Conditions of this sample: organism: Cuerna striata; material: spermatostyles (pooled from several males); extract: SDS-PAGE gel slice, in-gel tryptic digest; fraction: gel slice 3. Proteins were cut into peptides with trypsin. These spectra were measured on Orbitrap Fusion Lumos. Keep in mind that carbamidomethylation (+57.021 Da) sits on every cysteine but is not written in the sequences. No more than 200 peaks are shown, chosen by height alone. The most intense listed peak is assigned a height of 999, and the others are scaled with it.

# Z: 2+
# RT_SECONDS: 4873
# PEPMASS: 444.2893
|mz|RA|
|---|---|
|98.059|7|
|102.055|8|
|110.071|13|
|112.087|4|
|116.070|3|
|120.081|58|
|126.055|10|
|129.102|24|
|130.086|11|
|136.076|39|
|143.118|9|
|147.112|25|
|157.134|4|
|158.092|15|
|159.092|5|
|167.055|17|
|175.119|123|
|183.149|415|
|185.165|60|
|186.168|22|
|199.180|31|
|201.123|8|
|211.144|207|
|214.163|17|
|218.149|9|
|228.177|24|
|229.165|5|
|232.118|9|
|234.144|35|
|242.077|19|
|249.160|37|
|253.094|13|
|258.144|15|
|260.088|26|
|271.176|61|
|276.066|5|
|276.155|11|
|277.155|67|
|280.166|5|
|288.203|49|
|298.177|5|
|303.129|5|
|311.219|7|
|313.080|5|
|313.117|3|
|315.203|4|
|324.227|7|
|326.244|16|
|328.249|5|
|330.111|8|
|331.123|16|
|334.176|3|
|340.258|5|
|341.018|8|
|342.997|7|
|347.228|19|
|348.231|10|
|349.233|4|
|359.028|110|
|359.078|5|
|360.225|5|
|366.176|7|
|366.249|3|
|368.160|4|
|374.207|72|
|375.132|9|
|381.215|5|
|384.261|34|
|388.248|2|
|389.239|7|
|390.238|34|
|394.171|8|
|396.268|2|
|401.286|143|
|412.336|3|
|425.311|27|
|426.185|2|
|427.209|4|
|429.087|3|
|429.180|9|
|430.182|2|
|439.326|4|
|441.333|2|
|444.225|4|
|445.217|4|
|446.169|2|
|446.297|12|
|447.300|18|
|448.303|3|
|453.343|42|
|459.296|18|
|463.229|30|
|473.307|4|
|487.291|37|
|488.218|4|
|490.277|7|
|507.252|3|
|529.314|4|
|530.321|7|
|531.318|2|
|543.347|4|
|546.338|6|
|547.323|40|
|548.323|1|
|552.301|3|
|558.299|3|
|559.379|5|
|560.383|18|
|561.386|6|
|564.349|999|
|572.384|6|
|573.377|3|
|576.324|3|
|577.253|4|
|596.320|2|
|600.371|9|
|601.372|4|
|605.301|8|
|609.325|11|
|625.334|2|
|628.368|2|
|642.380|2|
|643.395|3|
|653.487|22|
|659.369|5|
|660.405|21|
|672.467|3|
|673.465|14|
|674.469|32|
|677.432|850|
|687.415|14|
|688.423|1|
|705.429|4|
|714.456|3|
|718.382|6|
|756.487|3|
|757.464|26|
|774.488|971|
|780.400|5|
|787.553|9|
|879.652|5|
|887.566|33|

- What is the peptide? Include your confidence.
  IPLYLLR
Certainty: very high, 98%

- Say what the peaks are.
  175.119 y1, 288.203 y2, 401.286 y3, 564.349 y4, 677.432 y5, 774.488 y6, 211.144 b2, 324.227 b3, 487.291 b4, 600.371 b5, 158.092 y1-NH3, 271.176 y2-NH3, 384.261 y3-NH3, 546.338 y4-H2O, 547.323 y4-NH3, 660.405 y5-NH3, 757.464 y6-NH3, 183.149 a2, 459.296 a4, 572.384 a5, 887.566 precursor, 249.160 internal-LY-CO, 277.155 internal-LY, 374.207 internal-PLY, 390.238 internal-LYL, 112.087 imm R-NH3, 136.076 imm Y, 548.323 y4-NH3 13C, 601.372 b5 13C
Likely also present: VLLIVLSK (2+), giving 147.112 y1, 234.144 y2, 326.244 b3, 347.228 y3, 439.326 b4, 446.297 y4, 559.379 y5, 672.467 y6